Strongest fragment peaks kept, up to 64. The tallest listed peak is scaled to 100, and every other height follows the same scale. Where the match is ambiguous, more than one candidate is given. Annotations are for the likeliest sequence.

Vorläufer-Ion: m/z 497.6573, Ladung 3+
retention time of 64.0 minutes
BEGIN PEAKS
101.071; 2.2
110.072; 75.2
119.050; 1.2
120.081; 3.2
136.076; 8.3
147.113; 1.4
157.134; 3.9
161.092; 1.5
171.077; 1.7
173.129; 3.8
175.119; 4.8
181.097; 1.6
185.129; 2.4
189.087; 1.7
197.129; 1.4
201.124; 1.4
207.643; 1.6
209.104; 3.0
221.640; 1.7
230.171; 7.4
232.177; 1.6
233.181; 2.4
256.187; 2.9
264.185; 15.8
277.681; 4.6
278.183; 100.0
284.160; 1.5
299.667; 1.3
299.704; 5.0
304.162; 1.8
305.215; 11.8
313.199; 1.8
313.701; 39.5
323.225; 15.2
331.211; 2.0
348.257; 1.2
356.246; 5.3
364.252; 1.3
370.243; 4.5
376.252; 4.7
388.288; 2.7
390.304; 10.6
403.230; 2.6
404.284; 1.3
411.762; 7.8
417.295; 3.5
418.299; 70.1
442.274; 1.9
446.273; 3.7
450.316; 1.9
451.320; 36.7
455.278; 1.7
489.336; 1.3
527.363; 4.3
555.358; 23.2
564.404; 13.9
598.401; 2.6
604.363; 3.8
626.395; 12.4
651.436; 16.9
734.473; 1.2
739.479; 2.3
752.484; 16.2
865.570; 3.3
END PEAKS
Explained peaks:
  110.072 immonium H
  157.134 internal AL-CO
  161.092 internal TS-CO
  171.077 internal TS-H2O
  173.129 internal SL-CO
  185.129 internal AL
  189.087 internal TS
  201.124 internal SL
  209.104 internal HA
  278.183 b2++
  305.215 whole tag
  313.701 b3++
  370.243 b4++
  390.304 a1
  411.762 b5-H2O++
  418.299 b1
  451.320 y1
  455.278 b6-H2O++
  527.363 a2
  555.358 b2
  564.404 y2
  598.401 a3
  626.395 b3
  651.436 y3
  734.473 y4-H2O
  739.479 b4
  752.484 y4
  865.570 y5
Matches:
  (tmtpro)-IHALTSLK(tmtpro)	99%
Modifications: a TMTpro tag on the N-terminus and a TMTpro tag on K8 | Theoretical neutral mass: 1489.9477 Da | Bond coverage: 7 of 7 | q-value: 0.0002 | Protein match: Serine/threonine-protein kinase ATR (ATR, Q13535) | Protein's organism: Homo sapiens | Precursor neutral mass: 1489.950 Da

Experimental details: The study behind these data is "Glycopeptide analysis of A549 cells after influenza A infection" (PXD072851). Host proteins cross-linked to influenza A haemagglutinin were knocked down by siRNA in A549 cells, and the effect on the host proteome and on haemagglutinin glycosylation after infection was measured. Full proteome and glycopeptide-enriched samples were TMT-labelled, pooled and pre-fractionated before LC-MS/MS; these runs are full-proteome fractions of one TMT set. Sample details: organism: Homo sapiens; influenza A virus; strain: A549; material: cells; fraction: F13. The protease used was trypsin. Fragmentation was carried out by HCD.